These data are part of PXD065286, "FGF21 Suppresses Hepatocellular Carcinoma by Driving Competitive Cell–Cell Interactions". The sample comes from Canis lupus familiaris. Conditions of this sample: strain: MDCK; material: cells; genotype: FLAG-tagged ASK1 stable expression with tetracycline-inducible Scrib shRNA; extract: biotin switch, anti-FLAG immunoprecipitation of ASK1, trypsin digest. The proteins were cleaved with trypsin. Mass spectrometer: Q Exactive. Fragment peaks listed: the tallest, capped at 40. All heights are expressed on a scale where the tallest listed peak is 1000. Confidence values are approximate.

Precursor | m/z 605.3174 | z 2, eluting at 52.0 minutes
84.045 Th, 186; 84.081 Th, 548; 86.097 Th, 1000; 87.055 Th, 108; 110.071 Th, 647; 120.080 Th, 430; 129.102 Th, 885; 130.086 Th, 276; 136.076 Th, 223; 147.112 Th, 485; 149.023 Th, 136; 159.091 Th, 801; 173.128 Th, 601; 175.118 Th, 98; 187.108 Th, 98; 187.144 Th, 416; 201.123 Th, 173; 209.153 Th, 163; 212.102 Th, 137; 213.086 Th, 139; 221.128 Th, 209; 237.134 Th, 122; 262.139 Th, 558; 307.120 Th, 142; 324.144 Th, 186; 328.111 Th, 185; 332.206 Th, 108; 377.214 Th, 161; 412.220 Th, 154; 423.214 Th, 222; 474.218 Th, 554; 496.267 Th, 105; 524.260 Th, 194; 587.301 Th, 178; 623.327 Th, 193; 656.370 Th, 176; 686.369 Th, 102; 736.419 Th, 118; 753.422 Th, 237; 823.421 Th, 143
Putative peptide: SIWHVLPDDK
Chance of being right: 99%
Mass error: +1.1 ppm
Bond coverage: 7 of 9
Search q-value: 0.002
Protein match: mitogen-activated protein kinase kinase kinase (MAP3K5, A0A8C0M897)
Position in protein: 579-588
Species: Canis lupus
Measured neutral mass: 1208.620 Da
Order not fixed by the main ion series: S1-I2, P7-D8
What each peak is:
- 86.097: imm(L/I)
- 129.102: y1-H2O+
- 159.091: imm(W)
- 110.071: imm(H)
- 173.128: a2+
- 262.139: y2+
- 474.218: y4+
- 84.081: imm(K-NH3)
- 147.112: y1+
- 130.086: y1-NH3+
- 423.214: int(WHV)
- 524.260: b4+
- 623.327: b5+
- 324.144: int(WH)
- 328.111: int(PDD)
- 587.301: y5+
- 201.123: b2+
- 412.220: y7++
- 823.421: y7+
- 213.086: int(PD)
- 237.134: int(HV)
- 736.419: b6+
- 496.267: a4+
- 686.369: y6+